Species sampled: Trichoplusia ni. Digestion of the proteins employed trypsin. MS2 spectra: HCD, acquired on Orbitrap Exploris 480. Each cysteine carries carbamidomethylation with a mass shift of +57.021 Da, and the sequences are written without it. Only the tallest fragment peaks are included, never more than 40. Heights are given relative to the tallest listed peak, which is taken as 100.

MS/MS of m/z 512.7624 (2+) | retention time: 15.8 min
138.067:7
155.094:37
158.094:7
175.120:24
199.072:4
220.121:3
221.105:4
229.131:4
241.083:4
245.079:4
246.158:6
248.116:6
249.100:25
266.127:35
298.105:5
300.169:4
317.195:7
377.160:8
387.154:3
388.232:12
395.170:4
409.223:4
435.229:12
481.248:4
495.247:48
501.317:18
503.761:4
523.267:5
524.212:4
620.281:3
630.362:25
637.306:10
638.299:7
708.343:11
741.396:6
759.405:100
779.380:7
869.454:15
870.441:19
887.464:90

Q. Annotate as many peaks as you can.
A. 175.12 is y_1 +R | 246.16 is y_2 +A | 317.20 is y_3 +A | 388.23 is y_4 +A | 501.32 is y_5 +L | 630.36 is y_6 +E | 759.41 is y_7 +E | 887.46 is y_8 +Q | 266.13 is b_2 +HQ | 395.17 is b_3 +E | 524.21 is b_4 +E | 779.38 is b_7 +LAA | 158.09 is y_1-NH3 | 229.13 is y_2-NH3 | 300.17 is y_3-NH3 | 741.40 is y_7-H2O | 869.45 is y_8-H2O | 870.44 is y_8-NH3 | 435.23 is y_8-H2O^2 | 248.12 is b_2-H2O | 249.10 is b_2-NH3 | 377.16 is b_3-H2O | 503.76 is precursor-H2O^2 | 387.15 is int QEE

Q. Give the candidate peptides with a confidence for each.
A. HQEELAAAR (prob. 99%)

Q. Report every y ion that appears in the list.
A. y1, y2, y3, y4, y5, y6, y7 and y8.

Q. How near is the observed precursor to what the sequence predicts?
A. Calculated m/z: 512.7622; error: +0.5 ppm.

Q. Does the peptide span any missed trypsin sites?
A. Zero.

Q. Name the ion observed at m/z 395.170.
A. What appears at m/z 395.170 is b_3, namely the first 3 residues (HQE), charge 1+.